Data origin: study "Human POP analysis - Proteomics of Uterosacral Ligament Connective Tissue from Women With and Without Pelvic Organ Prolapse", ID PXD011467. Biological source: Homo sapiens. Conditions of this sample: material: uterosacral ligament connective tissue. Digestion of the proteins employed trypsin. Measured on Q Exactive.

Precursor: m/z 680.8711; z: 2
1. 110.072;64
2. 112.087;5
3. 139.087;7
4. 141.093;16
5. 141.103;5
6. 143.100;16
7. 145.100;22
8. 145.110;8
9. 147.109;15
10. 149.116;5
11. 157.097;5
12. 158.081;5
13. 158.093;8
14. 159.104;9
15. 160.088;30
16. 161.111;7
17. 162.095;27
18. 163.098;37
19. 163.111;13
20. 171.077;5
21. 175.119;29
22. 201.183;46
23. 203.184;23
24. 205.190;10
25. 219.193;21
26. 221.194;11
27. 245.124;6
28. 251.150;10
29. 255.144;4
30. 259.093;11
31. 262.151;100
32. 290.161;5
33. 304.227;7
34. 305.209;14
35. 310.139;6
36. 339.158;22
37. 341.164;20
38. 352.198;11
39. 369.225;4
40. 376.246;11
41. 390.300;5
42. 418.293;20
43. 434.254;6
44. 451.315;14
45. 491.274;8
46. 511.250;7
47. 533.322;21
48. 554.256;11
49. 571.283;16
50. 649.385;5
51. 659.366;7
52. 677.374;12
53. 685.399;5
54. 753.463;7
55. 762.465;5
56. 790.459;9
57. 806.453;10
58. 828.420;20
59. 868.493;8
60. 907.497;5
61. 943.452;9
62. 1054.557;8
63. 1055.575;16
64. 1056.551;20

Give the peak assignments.
175.119: y1 +R, 262.151: y2 +S, 571.283: y5 +PPD, 828.420: y8 +GSL, 943.452: y9 +D, 418.293: b1 +(+304.21)-L, 533.322: b2 +D, 677.374: b4 +GS, 790.459: b5 +L, 158.093: y1-NH3, 245.124: y2-NH3, 554.256: y5-NH3, 659.366: b4-H2O, 390.300: a1, 649.385: a4, 762.465: a5, 310.139: PPD internal, 112.087: immonium R-NH3

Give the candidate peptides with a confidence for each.
(+304.21)-LDGSLPPDSR
Confidence: confident